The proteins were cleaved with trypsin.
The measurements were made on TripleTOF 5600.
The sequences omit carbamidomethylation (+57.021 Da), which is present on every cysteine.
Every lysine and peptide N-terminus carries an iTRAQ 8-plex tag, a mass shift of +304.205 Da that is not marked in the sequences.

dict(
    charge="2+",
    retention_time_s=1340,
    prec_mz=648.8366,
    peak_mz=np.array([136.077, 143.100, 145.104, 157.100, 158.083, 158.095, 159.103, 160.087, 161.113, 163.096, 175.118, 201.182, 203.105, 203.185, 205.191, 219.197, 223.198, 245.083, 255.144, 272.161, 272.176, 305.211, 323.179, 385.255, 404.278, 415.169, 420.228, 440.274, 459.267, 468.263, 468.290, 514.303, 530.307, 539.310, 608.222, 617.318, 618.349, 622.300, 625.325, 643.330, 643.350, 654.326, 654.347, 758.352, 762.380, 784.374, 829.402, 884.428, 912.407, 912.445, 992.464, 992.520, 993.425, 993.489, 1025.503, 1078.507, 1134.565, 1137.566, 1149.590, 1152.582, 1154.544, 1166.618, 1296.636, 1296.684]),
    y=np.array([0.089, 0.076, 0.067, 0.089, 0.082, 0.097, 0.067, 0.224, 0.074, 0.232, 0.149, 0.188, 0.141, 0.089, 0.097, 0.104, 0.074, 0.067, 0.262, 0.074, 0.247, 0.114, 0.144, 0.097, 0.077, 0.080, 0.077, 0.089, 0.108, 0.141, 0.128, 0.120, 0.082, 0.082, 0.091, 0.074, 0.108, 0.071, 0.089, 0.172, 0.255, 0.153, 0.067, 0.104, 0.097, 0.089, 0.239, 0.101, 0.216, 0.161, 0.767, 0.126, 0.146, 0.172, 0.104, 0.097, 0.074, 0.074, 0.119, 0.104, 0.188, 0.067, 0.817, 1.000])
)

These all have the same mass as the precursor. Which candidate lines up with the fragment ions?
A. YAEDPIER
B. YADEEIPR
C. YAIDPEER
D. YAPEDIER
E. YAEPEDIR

The peptide is YADEEIPR (B). A count of matched b and y ions gives 4 for A, 10 for B, 3 for C, 3 for D and 3 for E.

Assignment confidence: 99%
Matched peaks: 136.077 -> Imm-Y | 158.095 -> y1-NH3 | 175.118 -> y1 | 255.144 -> y2-NH3 | 272.176 -> y2 | 305.211 -> cleaved tag | 385.255 -> y3 | 440.274 -> a1 | 514.303 -> y4 | 539.310 -> b2 | 625.325 -> y5-H2O | 643.350 -> y5 | 654.347 -> b3 | 829.402 -> y7 | 884.428 -> a5 | 912.407 -> b5 | 1025.503 -> b6